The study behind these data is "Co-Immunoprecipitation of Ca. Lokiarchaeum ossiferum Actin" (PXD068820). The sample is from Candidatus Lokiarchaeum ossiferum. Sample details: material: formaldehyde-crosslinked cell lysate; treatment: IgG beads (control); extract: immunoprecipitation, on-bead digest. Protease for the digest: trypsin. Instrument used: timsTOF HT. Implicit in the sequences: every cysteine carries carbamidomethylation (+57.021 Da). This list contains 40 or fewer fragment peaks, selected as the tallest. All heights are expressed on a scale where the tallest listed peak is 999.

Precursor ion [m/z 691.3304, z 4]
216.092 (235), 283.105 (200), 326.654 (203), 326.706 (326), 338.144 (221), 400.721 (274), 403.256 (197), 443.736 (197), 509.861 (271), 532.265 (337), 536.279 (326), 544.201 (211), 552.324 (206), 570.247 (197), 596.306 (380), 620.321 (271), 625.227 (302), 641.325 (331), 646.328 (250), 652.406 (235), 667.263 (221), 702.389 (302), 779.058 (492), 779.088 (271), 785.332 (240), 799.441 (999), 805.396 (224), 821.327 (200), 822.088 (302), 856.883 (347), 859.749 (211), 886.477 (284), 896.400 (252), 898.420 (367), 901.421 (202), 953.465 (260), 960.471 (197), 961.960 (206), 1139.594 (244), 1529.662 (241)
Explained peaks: 702.389 (y6+) | 799.441 (y7+ +P) | 886.477 (y8+ +S) | 443.736 (y8++) | 596.306 (y11++ +SAF) | 960.471 (y17++) | 859.749 (y22+++) | 544.201 (b5+) | 283.105 (b3-NH3+) | 896.400 (b8-H2O+) | 856.883 (b15-NH3++) | 338.144 (internal AEH)
Proposed peptides:
  ANNEDWLAEHMFISAFSPIDGNRK [highly likely, 90%]
Mods: none | Formula: C122H180N34O38S | Monoisotopic mass: 2761.2918 Da | Bonds covered: 7 of 23 | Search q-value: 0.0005 | Protein match: Phosphoenolpyruvate carboxykinase [GTP] (pckG, A0ABY6HWC6) | Protein positions: 245-268 | Protein's organism: Candidatus Lokiarchaeum | Precursor neutral mass: 2761.292 Da | Order not shown by the fragments: A1-N2, N3-D5, W6-L7, A8-I13, S14-F16, I19-K24